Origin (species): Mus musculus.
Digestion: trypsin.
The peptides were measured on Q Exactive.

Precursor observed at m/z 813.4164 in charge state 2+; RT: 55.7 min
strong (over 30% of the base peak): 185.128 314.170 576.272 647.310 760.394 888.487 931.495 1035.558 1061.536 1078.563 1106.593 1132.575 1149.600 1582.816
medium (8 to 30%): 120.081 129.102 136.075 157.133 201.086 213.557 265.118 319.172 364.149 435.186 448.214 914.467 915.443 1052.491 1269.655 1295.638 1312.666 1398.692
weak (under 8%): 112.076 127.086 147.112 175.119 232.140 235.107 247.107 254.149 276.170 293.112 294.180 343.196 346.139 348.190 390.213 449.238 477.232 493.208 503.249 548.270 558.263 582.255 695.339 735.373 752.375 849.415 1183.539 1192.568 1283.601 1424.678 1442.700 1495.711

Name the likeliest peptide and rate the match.
IAEYAFK[Carbamyl]LAQESGR [very likely]

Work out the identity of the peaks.
760.39 (y(7)) | 647.31 (y(6)) | 1078.56 (y(9)) | 185.13 (b(2)) | 1061.54 (y(9)-NH3) | 1149.60 (y(10)) | 1132.58 (y(10)-NH3) | 314.17 (b(3)) | 931.50 (y(8)) | 576.27 (y(5)) | 364.15 (AEY internal) | 157.13 (a(2)) | 319.17 (y(3)) | 435.19 (AEYA internal) | 914.47 (y(8)-NH3) | 448.21 (y(4)) | 1295.64 (y(11)-NH3) | 1312.67 (y(11)) | 201.09 (AE internal) | 120.08 (immonium F) | 265.12 (EY-CO internal) | 136.08 (immonium Y) | 548.27 (b(5)) | 1424.68 (y(12)-NH3) | 293.11 (EY internal) | 449.24 (a(4)) | 175.12 (y(1)) | 235.11 (YA internal) | 232.14 (y(2)) | 477.23 (b(4)) | 695.34 (b(6)) | 346.14 (AEY-H2O internal) | 390.21 (AFK[Carbamyl] internal) | 558.26 (y(5)-H2O) | 849.42 (b(7)-NH3) | 1495.71 (y(13)-NH3)

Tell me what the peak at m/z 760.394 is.
m/z 760.394 corresponds to y(7), i.e. the last 7 residues (LAQESGR), charge 1+.

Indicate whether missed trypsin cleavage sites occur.
It has none.

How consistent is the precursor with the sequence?
Against the calculated m/z of 813.4177, the error is -1.6 ppm.

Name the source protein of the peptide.
Isocitrate dehydrogenase [NAD] subunit gamma 1, mitochondrial (Idh3g, P70404), residues 200 to 213.